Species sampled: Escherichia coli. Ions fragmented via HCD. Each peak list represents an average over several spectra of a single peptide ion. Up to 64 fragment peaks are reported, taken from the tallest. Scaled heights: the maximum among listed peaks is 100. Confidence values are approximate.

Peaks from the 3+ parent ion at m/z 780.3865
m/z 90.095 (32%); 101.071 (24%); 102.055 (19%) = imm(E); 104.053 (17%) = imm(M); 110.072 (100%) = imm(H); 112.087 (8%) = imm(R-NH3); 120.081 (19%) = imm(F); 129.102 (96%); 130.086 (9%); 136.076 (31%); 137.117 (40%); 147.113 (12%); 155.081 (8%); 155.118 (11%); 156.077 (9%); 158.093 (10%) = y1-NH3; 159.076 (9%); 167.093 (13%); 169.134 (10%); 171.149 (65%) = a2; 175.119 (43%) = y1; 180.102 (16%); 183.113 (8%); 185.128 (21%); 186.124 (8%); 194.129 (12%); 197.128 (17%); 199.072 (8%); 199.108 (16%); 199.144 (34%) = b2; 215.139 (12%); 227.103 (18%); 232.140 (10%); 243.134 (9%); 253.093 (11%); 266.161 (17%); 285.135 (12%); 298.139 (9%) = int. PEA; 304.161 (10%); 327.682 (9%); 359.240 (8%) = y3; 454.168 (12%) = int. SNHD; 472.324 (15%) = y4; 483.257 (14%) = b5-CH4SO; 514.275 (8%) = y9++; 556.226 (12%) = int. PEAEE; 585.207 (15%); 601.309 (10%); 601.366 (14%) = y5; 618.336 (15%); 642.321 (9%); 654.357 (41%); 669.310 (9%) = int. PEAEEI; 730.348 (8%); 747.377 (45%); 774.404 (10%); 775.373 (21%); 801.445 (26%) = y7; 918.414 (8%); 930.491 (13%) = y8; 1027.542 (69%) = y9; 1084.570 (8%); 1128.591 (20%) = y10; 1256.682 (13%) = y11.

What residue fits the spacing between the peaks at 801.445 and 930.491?
The match is glutamate (E): gap 129.046, residue mass 129.043.

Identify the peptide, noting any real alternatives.
VVM[Oxidation]SNHDFHKTPEAEEIIAR (very likely)

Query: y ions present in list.
y1, y3, y4, y5, y7, y8, y9, y10 and y11.